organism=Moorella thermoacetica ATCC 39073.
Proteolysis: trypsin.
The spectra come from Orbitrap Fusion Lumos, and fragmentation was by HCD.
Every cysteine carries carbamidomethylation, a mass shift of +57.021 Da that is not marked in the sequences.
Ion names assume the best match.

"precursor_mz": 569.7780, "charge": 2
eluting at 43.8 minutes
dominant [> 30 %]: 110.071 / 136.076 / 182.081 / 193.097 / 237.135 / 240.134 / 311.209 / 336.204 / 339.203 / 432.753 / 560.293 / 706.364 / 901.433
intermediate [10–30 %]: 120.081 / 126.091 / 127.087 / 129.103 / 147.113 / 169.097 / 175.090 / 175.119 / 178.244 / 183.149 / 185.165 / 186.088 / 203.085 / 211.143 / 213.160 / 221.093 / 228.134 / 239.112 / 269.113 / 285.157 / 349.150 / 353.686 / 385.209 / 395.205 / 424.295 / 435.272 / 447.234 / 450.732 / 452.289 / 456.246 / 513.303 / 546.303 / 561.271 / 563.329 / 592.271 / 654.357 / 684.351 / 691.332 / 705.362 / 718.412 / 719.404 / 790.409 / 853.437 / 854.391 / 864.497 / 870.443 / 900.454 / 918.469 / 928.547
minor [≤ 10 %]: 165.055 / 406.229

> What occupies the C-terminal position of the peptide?
Y, tyrosine.

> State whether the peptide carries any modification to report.
No, nothing to report.

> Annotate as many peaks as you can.
y1 (182.081), y2 (269.113), y5 (592.271), y6 (691.332), y7 (790.409), y8 (918.469), b2 (221.093), b3 (349.150), b6 (684.351), b8 (870.443), y8-H2O (900.454), y8-NH3 (901.433), y8-H2O²⁺ (450.732), a2 (193.097), precursor-NH3²⁺ (561.271), int. VVH (336.204), int. VVHV (435.272), H immonium (110.071), Y immonium (136.076)

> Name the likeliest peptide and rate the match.
GYQVVHVSSY [very strong]